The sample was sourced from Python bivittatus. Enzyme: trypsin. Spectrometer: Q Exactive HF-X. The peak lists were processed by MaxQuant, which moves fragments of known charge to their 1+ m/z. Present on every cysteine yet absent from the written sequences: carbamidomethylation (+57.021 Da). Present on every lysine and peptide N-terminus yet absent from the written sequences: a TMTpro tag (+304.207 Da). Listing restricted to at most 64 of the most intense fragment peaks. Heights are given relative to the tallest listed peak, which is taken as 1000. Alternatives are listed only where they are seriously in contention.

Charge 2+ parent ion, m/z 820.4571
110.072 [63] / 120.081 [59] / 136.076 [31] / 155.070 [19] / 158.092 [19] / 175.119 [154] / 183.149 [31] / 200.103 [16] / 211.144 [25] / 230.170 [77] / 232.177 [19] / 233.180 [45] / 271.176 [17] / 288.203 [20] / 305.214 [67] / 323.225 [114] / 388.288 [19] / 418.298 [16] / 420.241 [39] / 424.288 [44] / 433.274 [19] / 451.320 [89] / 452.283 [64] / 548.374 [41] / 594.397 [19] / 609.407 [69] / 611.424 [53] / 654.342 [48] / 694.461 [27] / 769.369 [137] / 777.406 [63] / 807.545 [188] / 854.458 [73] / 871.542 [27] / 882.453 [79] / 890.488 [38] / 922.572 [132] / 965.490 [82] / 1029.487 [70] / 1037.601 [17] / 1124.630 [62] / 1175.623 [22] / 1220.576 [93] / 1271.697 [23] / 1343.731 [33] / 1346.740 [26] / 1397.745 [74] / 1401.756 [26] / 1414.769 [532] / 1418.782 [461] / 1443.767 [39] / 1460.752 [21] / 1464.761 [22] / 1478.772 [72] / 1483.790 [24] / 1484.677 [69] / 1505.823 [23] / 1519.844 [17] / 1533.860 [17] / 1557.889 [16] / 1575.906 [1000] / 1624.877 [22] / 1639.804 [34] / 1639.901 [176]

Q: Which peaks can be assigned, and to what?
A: 175.12 y1 +R, 288.20 y2 +L, 611.42 y5 +PLL, 871.54 y7 +IM(ox), 452.28 b1 +F, 654.34 b3 +SD, 769.37 b4 +D, 882.45 b5 +I, 1029.49 b6 +M(ox), 158.09 y1-NH3, 271.18 y2-NH3, 594.40 y5-NH3, 694.46 y6-CH4SO, 807.55 y7-CH4SO, 922.57 y8-CH4SO, 1037.60 y9-CH4SO, 1124.63 y10-CH4SO, 965.49 b6-CH4SO, 1175.62 b8-CH4SO, 424.29 a1, 854.46 a5, 1639.90 p, 120.08 immonium F, 305.21 whole tag

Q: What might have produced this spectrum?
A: FSDDIM(ox)PLLLR (99%)

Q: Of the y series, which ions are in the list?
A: y1, y2, y5 and y7.